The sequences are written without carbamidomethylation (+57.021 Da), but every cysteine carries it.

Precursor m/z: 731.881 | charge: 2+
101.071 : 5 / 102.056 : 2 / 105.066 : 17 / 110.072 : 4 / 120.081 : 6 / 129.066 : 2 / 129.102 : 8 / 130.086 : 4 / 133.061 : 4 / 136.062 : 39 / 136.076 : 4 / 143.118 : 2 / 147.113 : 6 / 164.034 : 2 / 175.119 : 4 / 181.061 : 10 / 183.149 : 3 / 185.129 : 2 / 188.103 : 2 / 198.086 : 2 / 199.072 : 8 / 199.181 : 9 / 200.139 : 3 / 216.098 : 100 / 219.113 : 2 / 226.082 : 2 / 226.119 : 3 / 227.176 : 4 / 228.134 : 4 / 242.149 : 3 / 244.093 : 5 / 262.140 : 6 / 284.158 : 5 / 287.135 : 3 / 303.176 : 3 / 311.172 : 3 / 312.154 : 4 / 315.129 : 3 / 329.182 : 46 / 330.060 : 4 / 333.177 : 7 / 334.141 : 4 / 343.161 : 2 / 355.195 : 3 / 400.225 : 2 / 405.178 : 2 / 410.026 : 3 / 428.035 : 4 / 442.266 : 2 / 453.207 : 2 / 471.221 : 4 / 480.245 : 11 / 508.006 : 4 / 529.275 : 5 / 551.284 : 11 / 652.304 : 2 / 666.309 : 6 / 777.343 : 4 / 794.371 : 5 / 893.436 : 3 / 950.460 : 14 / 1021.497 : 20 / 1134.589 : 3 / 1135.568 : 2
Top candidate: SQLIAGVQDAFADK
How sure: 99%
Other contenders: none in contention
PTMs: none; Chemical formula: C64H103N17O22; Calculated monoisotopic mass: 1461.7464 Da; Intensity explained: 70%; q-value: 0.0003
Interpreted peaks: imm(Q) (101.071) | imm(F) (120.081) | AG internal (129.066) | y1-H2O (129.102) | y1-NH3 (130.086) | y1 (147.113) | IA internal (185.129) | a2 (188.103) | b2-H2O (198.086) | b2-NH3 (199.072) | LI-CO internal (199.181) | VQ-CO internal (200.139) | b2 (216.098) | AF internal (219.113) | LI internal (227.176) | VQ internal (228.134) | QL internal (242.149) | QD internal (244.093) | y2 (262.140) | b3-H2O (311.172) | b3-NH3 (312.154) | QDA internal (315.129) | b3 (329.182) | y3 (333.177) | DAF internal (334.141) | VQD internal (343.161) | DAFA internal (405.178) | b4 (442.266) | y4 (480.245) | y5 (551.284) | y6 (666.309) | y7-NH3 (777.343) | y7 (794.371) | y8 (893.436) | y9 (950.460) | y10 (1021.497) | y11 (1134.589)

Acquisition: Phosphopeptide enrichment by HAMMOC; proteomics LC-MS/MS processed with MaxQuant. Digestion enzyme: trypsin.